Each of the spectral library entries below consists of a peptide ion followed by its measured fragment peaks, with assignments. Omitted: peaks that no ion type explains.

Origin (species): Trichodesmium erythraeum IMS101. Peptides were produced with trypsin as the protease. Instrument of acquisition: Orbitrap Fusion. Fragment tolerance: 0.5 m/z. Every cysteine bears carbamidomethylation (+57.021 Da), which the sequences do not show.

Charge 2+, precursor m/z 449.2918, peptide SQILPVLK
[129.07] 269 y1-H2O
[147.10] 236 y1
[199.07] 263 b2-NH3
[216.02] 569 b2
[242.09] 225 y2-H2O
[260.12] 470 y2
[301.13] 296 a3
[329.08] 155 b3
[456.23] 999 y4
[457.24] 370 y4 iso1
[569.28] 350 y5
[570.29] 136 y5 iso1
[682.37] 288 y6
[683.43] 168 y6 iso1
Assignment confidence: confident, 98%

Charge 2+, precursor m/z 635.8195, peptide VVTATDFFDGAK
[146.99] 128 y1
[171.01] 999 a2
[199.05] 341 b2
[201.08] 116 y2-NH3
[272.09] 151 a3
[275.11] 299 y3
[282.14] 169 b3-H2O
[353.11] 110 b4-H2O
[371.14] 214 b4
[390.17] 280 y4
[486.16] 104 y9^2+
[537.16] 179 y5
[684.24] 367 y6
[799.25] 203 y7
[800.28] 93 y7 iso1
[900.27] 508 y8
[901.29] 283 y8 iso1
[971.37] 165 y9
[1072.44] 683 y10
[1073.38] 324 y10 iso1
Assignment confidence: confident, 99%